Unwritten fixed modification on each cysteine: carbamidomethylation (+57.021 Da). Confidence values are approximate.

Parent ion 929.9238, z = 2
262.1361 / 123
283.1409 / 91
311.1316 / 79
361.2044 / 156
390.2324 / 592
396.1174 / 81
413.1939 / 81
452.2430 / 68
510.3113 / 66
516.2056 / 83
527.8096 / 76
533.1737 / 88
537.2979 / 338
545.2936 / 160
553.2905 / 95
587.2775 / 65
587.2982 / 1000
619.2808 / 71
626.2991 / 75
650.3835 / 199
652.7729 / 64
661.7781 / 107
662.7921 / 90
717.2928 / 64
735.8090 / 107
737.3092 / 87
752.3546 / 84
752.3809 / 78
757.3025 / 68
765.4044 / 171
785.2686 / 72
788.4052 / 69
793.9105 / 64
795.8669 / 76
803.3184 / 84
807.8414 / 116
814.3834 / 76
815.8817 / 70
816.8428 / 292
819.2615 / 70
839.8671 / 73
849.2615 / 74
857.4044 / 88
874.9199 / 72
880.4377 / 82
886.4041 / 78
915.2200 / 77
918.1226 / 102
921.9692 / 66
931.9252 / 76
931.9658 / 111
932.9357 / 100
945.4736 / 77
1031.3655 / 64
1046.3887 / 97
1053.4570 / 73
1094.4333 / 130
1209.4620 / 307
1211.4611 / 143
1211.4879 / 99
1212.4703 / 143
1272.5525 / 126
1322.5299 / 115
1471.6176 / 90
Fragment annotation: 262.14 y2; 361.20 y3; 587.30 y5; 1094.43 y9; 1209.46 y10; 1322.53 y11; 661.78 y11^2+; 816.84 y13^2+; 390.23 b3; 537.30 b4; 650.38 b5; 765.40 b6; 880.44 b7; 1272.55 b10; 652.77 y11-H2O^2+; 807.84 y13-H2O^2+
Best hit: LIYFIDDM(+15.99)NMPEVDK - about even / LIYFIDDMNM(+15.99)PEVDK - about even
Same sequence; the site is what is uncertain.
Neutral mass: 1857.833 Da

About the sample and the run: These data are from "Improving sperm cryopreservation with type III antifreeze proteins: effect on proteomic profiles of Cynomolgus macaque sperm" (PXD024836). Sample conditions: organism: Macaca fascicularis; material: sperm. The proteins were cleaved with trypsin. What were the spectra measured on? timsTOF Pro.